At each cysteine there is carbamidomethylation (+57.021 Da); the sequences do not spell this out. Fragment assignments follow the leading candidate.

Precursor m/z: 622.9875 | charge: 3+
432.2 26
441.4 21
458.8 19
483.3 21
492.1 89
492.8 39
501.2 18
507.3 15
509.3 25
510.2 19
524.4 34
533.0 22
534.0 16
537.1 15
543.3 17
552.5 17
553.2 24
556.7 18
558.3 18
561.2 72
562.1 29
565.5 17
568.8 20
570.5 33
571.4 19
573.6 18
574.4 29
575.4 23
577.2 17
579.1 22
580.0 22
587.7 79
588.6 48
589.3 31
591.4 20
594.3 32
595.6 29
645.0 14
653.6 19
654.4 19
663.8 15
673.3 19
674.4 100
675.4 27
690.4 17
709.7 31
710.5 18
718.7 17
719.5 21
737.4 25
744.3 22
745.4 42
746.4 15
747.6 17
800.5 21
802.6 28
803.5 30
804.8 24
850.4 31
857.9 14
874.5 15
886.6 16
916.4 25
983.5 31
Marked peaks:
y3	432.2
y4	561.2
y5	674.4
y6	802.6
y7	916.4
y7++	458.8
y8++	509.3
y12++	745.4
b4	507.3
b6	737.4
b7	850.4
b12++	718.7
y4-H2O	543.3
y4 iso1	562.1
y5 iso1	675.4
Ranked matches:
1. LQHQTELTNQLEYNK[Label:13C(6)15N(2)] (prob. 99%)
Elemental formula: C74[13C]6H127N21[15N]2O28; Monoisotopic mass: 1865.9363 Da; Error: +2.3 ppm; Protein's organism: Homo sapiens; Precursor neutral mass: 1865.941 Da; Order not fixed by the main ion series: L1-H3, T5-E6, Y13-K15

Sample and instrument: The sample comes from Homo sapiens. Sample details: strain: RPE-1; material: cell lysate; extract: GFP nanotrap immunoprecipitation; silac channels: GFP (light), GFP-SNX3 (medium), GFP-SNX12 (heavy). Proteins were cut into peptides with trypsin. Spectra were acquired by CID fragmentation; the instrument was LTQ Orbitrap Velos. Fragment masses are of low resolution, good to about 0.5 m/z.